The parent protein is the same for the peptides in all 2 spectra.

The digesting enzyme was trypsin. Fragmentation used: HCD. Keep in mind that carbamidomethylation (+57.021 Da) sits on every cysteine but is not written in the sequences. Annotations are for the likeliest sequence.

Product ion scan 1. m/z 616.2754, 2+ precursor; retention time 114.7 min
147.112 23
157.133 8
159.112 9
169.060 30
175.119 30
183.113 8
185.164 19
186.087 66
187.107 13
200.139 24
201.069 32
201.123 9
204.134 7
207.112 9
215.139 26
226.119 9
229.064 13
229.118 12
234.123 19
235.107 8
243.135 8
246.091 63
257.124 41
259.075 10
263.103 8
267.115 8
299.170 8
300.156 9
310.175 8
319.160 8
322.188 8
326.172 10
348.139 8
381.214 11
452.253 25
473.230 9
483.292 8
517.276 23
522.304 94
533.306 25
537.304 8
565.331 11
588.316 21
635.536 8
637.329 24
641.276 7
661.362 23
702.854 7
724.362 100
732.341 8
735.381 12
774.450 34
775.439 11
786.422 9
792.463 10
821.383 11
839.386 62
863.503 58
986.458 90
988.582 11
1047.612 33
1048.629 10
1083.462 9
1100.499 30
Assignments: y1 (175.119), b2-NH3 (229.064), b2 (246.091), y2 (322.188), y4 (522.304), y5 (637.329), y6 (724.362), y7-H2O (821.383), y7 (839.386), y8 (986.458), y9 (1100.499)
Best candidate: MNFDSN[Deamidated]SLFR
Match confidence: high, 99%

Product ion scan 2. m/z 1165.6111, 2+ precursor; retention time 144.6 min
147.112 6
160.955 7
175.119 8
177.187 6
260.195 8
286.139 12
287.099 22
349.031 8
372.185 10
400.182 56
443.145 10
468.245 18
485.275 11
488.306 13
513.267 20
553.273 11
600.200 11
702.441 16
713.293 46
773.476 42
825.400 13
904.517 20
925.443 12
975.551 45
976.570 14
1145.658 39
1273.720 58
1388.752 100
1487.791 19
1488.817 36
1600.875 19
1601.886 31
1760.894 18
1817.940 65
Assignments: y1 (147.112), y2 (260.195), b3 (286.139), int(DGN) (287.099), a4 (372.185), b4 (400.182), y4 (488.306), b5 (513.267), y6 (702.441), b7-NH3 (713.293), y7 (773.476), b8-H2O (825.400), y8 (904.517), b9-NH3 (925.443), y9 (975.551), y11 (1145.658), y13 (1273.720), y14 (1388.752), y15 (1487.791), y16 (1600.875), y16 isotope (1601.886), y17 (1760.894), y18 (1817.940)
Best candidate: LDGNIGCLVN[Deamidated]GAGLAMATLDIIK
Match confidence: high, 99%

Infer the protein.
Succinate--CoA ligase [ADP-forming] subunit beta (sucC, Q6MGW1, Bdellovibrio bacteriovorus).

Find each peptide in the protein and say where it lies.
MNFDSNSLFR (216-225), LDGNIGCLVNGAGLAMATLDIIK (255-277).

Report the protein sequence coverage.
covered=33; length=387 residues; coverage=9%